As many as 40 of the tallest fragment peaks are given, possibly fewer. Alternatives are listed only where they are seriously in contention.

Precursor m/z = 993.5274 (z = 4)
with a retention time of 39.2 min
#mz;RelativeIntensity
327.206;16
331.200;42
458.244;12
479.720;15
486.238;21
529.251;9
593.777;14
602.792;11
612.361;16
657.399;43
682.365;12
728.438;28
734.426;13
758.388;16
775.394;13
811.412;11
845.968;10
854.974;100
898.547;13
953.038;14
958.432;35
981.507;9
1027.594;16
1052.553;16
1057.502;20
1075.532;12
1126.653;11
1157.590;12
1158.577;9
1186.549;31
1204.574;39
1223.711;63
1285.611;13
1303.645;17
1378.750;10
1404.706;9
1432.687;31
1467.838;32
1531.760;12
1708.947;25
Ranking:
1. FVPREEGPYEVEVTYDGVPVPGSPFPVEAVAPTKPSK	90%
Chemical formula: C184H276N42O56
Mass error: +19.2 ppm
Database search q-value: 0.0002
Precursor neutral mass: 3970.080 Da
Residues whose order the peaks leave open: F1-E6, G7-Y9, T14-V18, P19-V20, P21-S23, P24-F25, A29-V30, P32-K34, P35-K37
Fragment assignments:
ion	m/z
y3	331.20
y6	657.40
y7	728.44
y9	898.55
y10	1027.59
y11	1126.65
y12	1223.71
y12^2	612.36
y14	1467.84
y14^2	734.43
y17	1708.95
y17^2	854.97
y19^2	953.04
b6	758.39
b9	1075.53
b10	1204.57
b10^2	602.79
b11	1303.65
b12	1432.69
b13	1531.76
y17-H2O^2	845.97
internal-PTK	327.21
internal-PGSPF	486.24

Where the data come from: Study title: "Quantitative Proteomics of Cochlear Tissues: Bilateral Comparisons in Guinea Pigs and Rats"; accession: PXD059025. Species in the dataset: Rattus norvegicus and Cavia porcellus. Whole cochlea protein extraction, SDS-PAGE separation (about 90 µg protein), in-gel trypsin digestion of gel slices; nanoLC (UltiMate 3000) on Q Exactive Orbitrap, data-dependent top-10 MS/MS, label-free. Conditions of this sample: run type: fraction series; material: cochlea (whole tissue); health: healthy; extract: SDS-PAGE in-gel trypsin digest; fraction: gel slice 2. Enzyme used for proteolysis: trypsin. Note that the data were acquired on Q Exactive with HCD fragmentation.